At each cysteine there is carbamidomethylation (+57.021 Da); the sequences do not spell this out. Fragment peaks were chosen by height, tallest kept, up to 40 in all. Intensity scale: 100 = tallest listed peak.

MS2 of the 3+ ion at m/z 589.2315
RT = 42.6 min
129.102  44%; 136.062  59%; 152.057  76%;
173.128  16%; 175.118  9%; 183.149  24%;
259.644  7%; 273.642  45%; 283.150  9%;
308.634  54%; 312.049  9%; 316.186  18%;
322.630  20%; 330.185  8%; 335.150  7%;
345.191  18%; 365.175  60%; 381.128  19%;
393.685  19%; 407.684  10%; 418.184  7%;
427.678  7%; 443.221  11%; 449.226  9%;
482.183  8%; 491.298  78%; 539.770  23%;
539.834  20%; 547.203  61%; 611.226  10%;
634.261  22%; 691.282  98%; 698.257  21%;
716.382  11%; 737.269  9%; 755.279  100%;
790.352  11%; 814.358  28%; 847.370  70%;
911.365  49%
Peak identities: 175.118 y(1) +R, 335.150 y(2) +C, 482.183 y(3) +M[+15.9949], 611.226 y(4) +E, 698.257 y(5) +S, 755.279 y(6) +G, 427.678 y(7)++ +V, 911.365 y(8) +G, 381.128 b(3) +GRS[+79.9663], 418.184 y(3)-CH4SO, 634.261 y(5)-CH4SO, 691.282 y(6)-CH4SO, 737.269 y(6)-H2O, 790.352 y(7)-CH4SO, 847.370 y(8)-CH4SO, 283.150 b(3)-H3PO4, 547.203 b(5)-H3PO4, 322.630 b(6)-H3PO4++, 814.358 b(8)-H3PO4, 407.684 b(8)-H3PO4++
Plausible peptides: {"GRS[+79.9663]PS[+79.9663]PIGVGSEM[+15.9949]CR": "99%"}
Monoisotopic mass: 1764.6726 Da
Precursor mass error: +0.1 ppm
Matched intensity: 49%
Cleavages seen: 9 of 14
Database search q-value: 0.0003
Protein match: Microtubule cross-linking factor 1 (MTCL1, Q9Y4B5)
Position in protein: 1810-1824
Protein's organism: Homo sapiens
Observed mass: 1764.673 Da

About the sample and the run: The sample was prepared from Homo sapiens. The sample: material: cancer cell line. The digesting enzyme was trypsin. The mass spectrometer used for acquisition was Q Exactive Plus.